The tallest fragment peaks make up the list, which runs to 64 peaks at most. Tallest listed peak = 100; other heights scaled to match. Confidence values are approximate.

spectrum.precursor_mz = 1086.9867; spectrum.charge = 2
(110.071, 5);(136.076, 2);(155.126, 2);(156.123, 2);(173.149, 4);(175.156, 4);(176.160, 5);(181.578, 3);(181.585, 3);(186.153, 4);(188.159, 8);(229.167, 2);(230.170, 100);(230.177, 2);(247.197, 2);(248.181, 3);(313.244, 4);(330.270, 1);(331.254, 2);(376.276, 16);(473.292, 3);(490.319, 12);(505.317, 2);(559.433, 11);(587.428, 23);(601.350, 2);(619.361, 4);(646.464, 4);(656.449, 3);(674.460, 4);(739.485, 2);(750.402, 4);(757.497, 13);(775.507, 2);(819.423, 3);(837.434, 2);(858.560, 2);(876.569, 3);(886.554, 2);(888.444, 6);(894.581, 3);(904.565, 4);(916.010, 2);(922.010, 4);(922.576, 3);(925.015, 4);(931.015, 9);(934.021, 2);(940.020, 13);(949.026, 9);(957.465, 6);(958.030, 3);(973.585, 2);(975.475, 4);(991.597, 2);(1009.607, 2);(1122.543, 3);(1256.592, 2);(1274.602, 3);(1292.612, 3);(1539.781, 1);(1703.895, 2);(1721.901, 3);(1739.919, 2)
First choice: (tmt)-K(tmt)STFS(ph)S(ph)S(ph)MENK(tmt)
Estimated probability: 0.98
Modifications: a TMT 6/10/11-plex tag on the N-terminus, a TMT 6/10/11-plex tag on K1, phosphorylation on S5, phosphorylation on S6, phosphorylation on S7 and a TMT 6/10/11-plex tag on K11
Elemental formula: C75[13C]12H147N17[15N]3O35P3S
Share of listed intensity explained: 58%
Bonds covered: 8 of 10
Protein match: Phosphatidylinositol 4-phosphate 5-kinase (PIP5K, Q8I239)
Neutral mass: 2171.959 Da
Ion assignments:
(110.071, 5) ?;(136.076, 2) ?;(155.126, 2) ?;(156.123, 2) ?;(173.149, 4) ?;(175.156, 4) ?;(176.160, 5) ?;(181.578, 3) ?;(181.585, 3) ?;(186.153, 4) ?;(188.159, 8) ?;(229.167, 2) ?;(230.170, 100) tag ion;(230.177, 2) ?;(247.197, 2) ?;(248.181, 3) ?;(313.244, 4) ?;(330.270, 1) ?;(331.254, 2) ?;(376.276, 16) y1;(473.292, 3) y2-NH3;(490.319, 12) y2;(505.317, 2) ?;(559.433, 11) a1;(587.428, 23) b1;(601.350, 2) y3-H2O;(619.361, 4) y3;(646.464, 4) a2;(656.449, 3) b2-H2O;(674.460, 4) b2;(739.485, 2) ?;(750.402, 4) y4;(757.497, 13) b3-H2O;(775.507, 2) b3;(819.423, 3) y5-H3PO4;(837.434, 2) ?;(858.560, 2) ?;(876.569, 3) ?;(886.554, 2) ?;(888.444, 6) ?;(894.581, 3) a4;(904.565, 4) b4-H2O;(916.010, 2) ?;(922.010, 4) ?;(922.576, 3) b4;(925.015, 4) ?;(931.015, 9) ?;(934.021, 2) ?;(940.020, 13) ?;(949.026, 9) ?;(957.465, 6) ?;(958.030, 3) ?;(973.585, 2) ?;(975.475, 4) ?;(991.597, 2) b5-H3PO4;(1009.607, 2) ?;(1122.543, 3) ?;(1256.592, 2) ?;(1274.602, 3) ?;(1292.612, 3) ?;(1539.781, 1) ?;(1703.895, 2) ?;(1721.901, 3) ?;(1739.919, 2) ?

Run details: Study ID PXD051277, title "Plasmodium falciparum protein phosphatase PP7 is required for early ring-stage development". Sample source (organism): Plasmodium falciparum 3D7. Sample details: strain: 3D7 DiCre PP7-HA:loxP; material: schizonts (saponin-lysed parasite pellet); medium: RPMI 1640 with Albumax II in human erythrocytes; extract: SMOAC phosphopeptide enrichment, basic reversed-phase fractionation; tmt channels: vehicle (DMSO) vs rapamycin-induced PP7 disruption, 5 each; fraction: fraction 4. Digestion protease: trypsin. Spectra from Orbitrap Eclipse, fragmentation method HCD.